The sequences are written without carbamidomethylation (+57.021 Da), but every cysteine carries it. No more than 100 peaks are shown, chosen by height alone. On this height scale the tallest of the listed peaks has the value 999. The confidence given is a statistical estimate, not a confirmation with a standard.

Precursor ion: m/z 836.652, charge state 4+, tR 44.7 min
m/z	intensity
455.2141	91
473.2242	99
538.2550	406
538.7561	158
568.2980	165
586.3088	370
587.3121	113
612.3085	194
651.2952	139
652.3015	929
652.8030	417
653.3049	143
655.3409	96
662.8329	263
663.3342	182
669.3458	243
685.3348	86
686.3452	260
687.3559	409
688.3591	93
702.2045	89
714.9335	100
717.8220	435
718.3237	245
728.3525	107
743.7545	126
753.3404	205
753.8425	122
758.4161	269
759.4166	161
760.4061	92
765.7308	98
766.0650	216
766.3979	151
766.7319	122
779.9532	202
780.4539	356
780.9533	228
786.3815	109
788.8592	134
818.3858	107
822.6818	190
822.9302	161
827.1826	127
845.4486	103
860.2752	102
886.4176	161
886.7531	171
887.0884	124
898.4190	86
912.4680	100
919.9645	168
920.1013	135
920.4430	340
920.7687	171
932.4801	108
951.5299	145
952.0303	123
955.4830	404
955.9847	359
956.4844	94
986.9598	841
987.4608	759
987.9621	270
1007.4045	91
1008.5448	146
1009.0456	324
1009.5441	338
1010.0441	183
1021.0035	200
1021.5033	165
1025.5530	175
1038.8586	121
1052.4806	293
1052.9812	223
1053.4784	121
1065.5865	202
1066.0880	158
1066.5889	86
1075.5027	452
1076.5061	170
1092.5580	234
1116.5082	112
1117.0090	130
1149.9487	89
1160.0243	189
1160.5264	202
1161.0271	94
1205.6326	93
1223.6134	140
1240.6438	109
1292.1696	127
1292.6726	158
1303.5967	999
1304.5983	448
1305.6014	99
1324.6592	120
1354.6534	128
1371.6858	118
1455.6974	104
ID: ETEIITPQISQMPVEAAAMPMPQAQSTDSNK
Certainty: 0.99
Calculated monoisotopic mass: 3342.5782 Da | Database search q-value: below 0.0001 | From protein: Biotin carboxyl carrier protein of acetyl-CoA carboxylase (accB, A0A0H3JRK8)
Matched peaks:
| m/z | ion |
|---|---|
| 651.2952 | y6+ |
| 1075.5027 | y10+ |
| 538.2550 | y10++ |
| 1303.5967 | y12+ |
| 652.3015 | y12++ |
| 717.8220 | y13++ |
| 753.3404 | y14++ |
| 788.8592 | y15++ |
| 986.9598 | y19++ |
| 1052.4806 | y20++ |
| 1116.5082 | y21++ |
| 1160.0243 | y22++ |
| 473.2242 | b4+ |
| 586.3088 | b5+ |
| 687.3559 | b6+ |
| 912.4680 | b8+ |
| 1025.5530 | b9+ |
| 1240.6438 | b11+ |
| 1371.6858 | b12+ |
| 455.2141 | b4-H2O+ |
| 568.2980 | b5-H2O+ |
| 669.3458 | b6-H2O+ |
| 1223.6134 | b11-NH3+ |
| 1354.6534 | b12-NH3+ |
| 653.3049 | internal-PMPQAQ |
| 685.3348 | internal-PQISQM |
| 538.7561 | y10++ iso1 |
| 587.3121 | b5+ iso1 |
| 652.8030 | y12++ iso1 |
| 688.3591 | b6+ iso1 |
| 718.3237 | y13++ iso1 |
| 753.8425 | y14++ iso1 |
| 987.4608 | y19++ iso1 |
| 987.9621 | y19++ iso2 |
| 1052.9812 | y20++ iso1 |
| 1053.4784 | y20++ iso2 |
| 1076.5061 | y10+ iso1 |
| 1117.0090 | y21++ iso1 |
| 1160.5264 | y22++ iso1 |
| 1161.0271 | y22++ iso2 |
| 1304.5983 | y12+ iso1 |
| 1305.6014 | y12+ iso2 |

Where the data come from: The sample was taken from Staphylococcus aureus. Live cells labelled with biotinylated probes (2 µM) or DMSO, lysed in RIPA, streptavidin enrichment, on-bead trypsin digestion, C18 cleanup; nanoLC C18 60 min gradient, Orbitrap Exploris 480 DDA Top20; Proteome Discoverer 2.5. Experimental condition: strain: USA300 JE2; material: cells; medium: tryptic soy agar with 100 mM MgCl2; time: 24 h growth; extract: streptavidin enrichment of probe-labelled proteins. Protease: trypsin. Tandem mass spectra were obtained by CID.